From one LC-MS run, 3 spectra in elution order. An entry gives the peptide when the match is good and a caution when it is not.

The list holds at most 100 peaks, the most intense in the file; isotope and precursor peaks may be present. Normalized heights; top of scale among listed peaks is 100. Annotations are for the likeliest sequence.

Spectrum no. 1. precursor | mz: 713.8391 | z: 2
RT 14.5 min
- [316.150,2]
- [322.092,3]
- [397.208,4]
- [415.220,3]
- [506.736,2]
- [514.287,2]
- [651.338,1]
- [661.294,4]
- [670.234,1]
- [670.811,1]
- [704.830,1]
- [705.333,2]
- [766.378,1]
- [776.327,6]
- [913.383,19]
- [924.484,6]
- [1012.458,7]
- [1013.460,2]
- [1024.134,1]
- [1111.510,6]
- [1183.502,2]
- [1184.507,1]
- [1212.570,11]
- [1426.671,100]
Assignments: -
Peptide matches: no reliable match

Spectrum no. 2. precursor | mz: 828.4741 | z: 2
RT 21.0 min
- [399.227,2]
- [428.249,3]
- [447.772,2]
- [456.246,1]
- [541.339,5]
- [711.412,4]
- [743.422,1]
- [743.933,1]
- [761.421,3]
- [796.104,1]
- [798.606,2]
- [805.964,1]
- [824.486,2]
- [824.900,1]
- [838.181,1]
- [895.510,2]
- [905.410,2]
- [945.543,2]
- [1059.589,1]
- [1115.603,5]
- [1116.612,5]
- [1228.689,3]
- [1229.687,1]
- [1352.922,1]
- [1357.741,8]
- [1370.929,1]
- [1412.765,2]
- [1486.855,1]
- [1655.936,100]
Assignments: 711.41 [y7], 824.49 [y8], 895.51 [y9], 1115.60 [y11], 1228.69 [y12], 1357.74 [y13], 743.42 [y14^2], 428.25 [b3], 541.34 [b4], 761.42 [b6], 945.54 [b8], 1412.77 [b13], 1655.94 [p], 1116.61 [y11+i], 1229.69 [y12+i]
Peptide matches:
* (cam)-IKELGYALPAVAEPK	70%
* none of these	30%

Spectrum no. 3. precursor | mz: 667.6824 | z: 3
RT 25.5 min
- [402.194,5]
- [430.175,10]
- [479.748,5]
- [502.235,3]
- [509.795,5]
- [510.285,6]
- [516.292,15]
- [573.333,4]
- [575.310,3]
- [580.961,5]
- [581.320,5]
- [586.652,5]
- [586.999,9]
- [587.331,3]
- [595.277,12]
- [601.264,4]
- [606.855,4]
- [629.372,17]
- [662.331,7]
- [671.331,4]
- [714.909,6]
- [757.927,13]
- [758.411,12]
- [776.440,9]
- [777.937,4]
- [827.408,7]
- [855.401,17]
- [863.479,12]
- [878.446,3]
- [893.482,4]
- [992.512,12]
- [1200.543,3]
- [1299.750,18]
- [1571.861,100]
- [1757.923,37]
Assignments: 606.86 [y10^2], 1299.75 [y11], 757.93 [y13^2], 1571.86 [y14], 1757.92 [y15], 586.65 [y15^3], 430.18 [b4]
Peptide matches:
* N(deam)GAWGSQSADQIIEVIRR	75%
* none of these	25%

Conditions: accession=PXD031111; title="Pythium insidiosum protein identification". The sample was sourced from Pythium sp. PV So7. Proteolytic enzyme: trypsin. Acquisition instrument: Bruker Daltonics micrOTOF series.